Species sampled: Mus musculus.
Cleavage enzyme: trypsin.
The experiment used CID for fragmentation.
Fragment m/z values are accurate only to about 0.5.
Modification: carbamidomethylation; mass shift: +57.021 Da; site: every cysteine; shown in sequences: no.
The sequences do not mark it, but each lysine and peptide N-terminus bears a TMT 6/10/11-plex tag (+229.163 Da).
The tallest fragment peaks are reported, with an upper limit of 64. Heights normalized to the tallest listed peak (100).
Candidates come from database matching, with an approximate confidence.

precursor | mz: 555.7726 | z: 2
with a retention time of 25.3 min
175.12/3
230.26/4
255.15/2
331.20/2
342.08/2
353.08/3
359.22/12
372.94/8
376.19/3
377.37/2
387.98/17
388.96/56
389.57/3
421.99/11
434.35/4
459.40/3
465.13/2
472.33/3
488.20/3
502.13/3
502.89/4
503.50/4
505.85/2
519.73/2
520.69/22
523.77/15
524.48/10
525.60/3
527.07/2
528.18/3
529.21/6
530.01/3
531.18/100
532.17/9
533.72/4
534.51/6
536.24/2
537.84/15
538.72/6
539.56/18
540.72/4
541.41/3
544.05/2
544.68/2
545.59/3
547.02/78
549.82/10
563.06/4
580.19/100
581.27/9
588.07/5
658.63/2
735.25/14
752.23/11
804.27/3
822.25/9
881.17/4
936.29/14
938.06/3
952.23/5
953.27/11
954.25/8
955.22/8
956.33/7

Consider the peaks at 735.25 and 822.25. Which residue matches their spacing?
That is a gap of 87.00, so it matches serine (S) (residue mass 87.03).

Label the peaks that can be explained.
y(1) +R	175.12
y(3) +SN	376.19
y(5) +GF	580.19
y(7) +GD	752.23
b(1) +E	359.22
b(3) +GD	531.18
b(5) +GF	735.25
b(6) +S	822.25
b(7) +N	936.29
b(6)-H2O	804.27
a(1)	331.20
precursor-H2O^2	547.02
b(3) M+1	532.17
y(5) M+1	581.27

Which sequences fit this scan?
EGDGFSNR (confident)

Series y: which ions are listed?
y1, y3, y5 and y7.

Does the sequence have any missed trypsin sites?
None were missed.

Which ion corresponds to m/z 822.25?
That's b(6) at m/z 822.25, in other words the first 6 residues (EGDGFS), charge 1+.